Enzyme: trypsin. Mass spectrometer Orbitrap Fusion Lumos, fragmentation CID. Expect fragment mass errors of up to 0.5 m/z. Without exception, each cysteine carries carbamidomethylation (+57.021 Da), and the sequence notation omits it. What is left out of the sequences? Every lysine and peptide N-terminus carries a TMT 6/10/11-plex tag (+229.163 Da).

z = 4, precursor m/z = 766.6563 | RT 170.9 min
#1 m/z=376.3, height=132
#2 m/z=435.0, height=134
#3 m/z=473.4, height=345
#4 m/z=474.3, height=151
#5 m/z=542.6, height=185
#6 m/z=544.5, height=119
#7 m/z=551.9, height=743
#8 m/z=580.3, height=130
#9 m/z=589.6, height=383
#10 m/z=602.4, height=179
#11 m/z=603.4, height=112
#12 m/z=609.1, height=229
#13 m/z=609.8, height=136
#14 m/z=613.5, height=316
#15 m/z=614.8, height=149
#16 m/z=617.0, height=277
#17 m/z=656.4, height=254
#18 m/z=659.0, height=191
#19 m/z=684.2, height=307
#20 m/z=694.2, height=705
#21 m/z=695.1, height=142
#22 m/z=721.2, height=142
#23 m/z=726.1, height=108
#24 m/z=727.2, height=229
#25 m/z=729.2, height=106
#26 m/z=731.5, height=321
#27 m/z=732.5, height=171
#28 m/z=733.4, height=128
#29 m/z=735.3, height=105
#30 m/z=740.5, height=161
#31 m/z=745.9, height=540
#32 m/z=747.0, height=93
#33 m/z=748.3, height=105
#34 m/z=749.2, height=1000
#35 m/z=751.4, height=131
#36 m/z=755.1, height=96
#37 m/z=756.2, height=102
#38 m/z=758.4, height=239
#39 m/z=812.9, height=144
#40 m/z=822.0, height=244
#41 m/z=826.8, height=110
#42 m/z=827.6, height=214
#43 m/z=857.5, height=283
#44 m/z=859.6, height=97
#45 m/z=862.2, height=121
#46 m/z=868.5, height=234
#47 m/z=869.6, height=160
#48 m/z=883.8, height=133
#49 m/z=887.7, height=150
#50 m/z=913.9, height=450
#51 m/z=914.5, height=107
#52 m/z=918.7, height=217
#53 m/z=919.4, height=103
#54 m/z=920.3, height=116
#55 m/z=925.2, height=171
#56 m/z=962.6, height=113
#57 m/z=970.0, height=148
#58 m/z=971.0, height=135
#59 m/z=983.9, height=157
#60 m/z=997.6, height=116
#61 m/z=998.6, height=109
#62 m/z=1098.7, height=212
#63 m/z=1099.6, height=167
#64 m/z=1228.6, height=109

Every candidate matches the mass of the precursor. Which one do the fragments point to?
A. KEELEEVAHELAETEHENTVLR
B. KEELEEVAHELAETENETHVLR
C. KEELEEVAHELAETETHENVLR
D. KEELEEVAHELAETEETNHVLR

A. Totals of matched b and y ions: 21 for A, 19 for B, 19 for C and 19 for D.

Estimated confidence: almost certain, 99%
Annotation: 694.2 b(8)²⁺; 589.6 b(11)³⁺; 731.5 y(6); 613.5 b(12)³⁺; 868.5 y(7); 609.1 b(6)²⁺; 1098.7 y(9) or b(15)²⁺; 602.4 y(5); 732.5 y(6)+i; 869.6 y(7)+i; 983.9 b(13)²⁺; 435.0 y(7)²⁺; 883.8 b(11)²⁺; 544.5 b(5)²⁺; 997.6 y(8)